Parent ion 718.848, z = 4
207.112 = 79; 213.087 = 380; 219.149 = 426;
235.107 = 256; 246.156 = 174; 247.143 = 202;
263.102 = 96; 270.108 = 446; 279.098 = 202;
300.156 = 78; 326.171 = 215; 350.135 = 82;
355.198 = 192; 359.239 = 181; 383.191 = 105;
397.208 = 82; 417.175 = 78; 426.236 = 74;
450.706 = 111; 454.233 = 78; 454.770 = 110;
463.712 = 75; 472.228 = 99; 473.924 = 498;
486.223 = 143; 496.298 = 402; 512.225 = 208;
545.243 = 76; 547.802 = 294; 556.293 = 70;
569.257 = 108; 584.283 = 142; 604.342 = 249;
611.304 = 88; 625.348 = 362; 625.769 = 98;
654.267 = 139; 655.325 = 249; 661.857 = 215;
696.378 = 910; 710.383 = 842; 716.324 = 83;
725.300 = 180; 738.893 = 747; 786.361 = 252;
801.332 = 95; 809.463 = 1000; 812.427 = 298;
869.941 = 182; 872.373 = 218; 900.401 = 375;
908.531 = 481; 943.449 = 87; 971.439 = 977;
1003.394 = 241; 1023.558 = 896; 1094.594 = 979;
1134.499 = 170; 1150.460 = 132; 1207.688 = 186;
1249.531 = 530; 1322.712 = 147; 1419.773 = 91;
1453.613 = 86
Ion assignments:
mz,ion
246.16,y2 +AR
359.24,y3 +L
496.30,y4 +H
625.35,y5 +E
696.38,y6 +A
809.46,y7 +L
908.53,y8 +V
454.77,y8^2
1023.56,y9 +D
1094.59,y10 +A
547.80,y10^2
1207.69,y11 +L
604.34,y11^2
1322.71,y12 +D
661.86,y12^2
710.38,y13^2 +P
473.92,y13^3
738.89,y14^2 +G
812.43,y15^2 +F
869.94,y16^2 +D
247.14,b2 +VF
584.28,b5 +AEH
655.33,b6 +A
786.36,b7 +M
900.40,b8 +N
450.71,b8^2
971.44,b9 +A
486.22,b9^2
1134.50,b10 +Y
1249.53,b11 +D
1453.61,b13 +FG
219.15,a2
943.45,a9
207.11,int. AY-CO
213.09,int. PD
235.11,int. AY
263.10,int. DF
270.11,int. GPD
279.10,int. YD
300.16,int. DLA
326.17,int. PDL
350.14,int. AYD
383.19,int. GPDL
397.21,int. PDLA
417.18,int. DFGP
611.30,int. PDLADV
Potential peptides:
1. VFAEHAMNAYDFGPDLADVLAEHLAR: 0.99
PTMs: none
Monoisotopic mass: 2871.3650 Da
Explained intensity: 87%
Protein match: 5'-Nucleotidase domain protein (Pden_2882, A1B622)
Residues: 492-517
Taxon: Paracoccus denitrificans
Neutral mass: 2871.363 Da
Order not fixed by the main ion series: V1-F2, A3-H5, A25-R26

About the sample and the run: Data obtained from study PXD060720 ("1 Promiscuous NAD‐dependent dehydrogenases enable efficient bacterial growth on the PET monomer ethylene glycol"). Species of origin: Paracoccus denitrificans SD1. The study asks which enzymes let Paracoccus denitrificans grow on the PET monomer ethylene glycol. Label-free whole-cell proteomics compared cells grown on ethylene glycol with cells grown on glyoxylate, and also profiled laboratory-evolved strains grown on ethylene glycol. Sample details: material: cells. The peptides come from proteins digested with trypsin. The mass spectrometer used was Orbitrap Exploris 480, with HCD as the fragmentation method.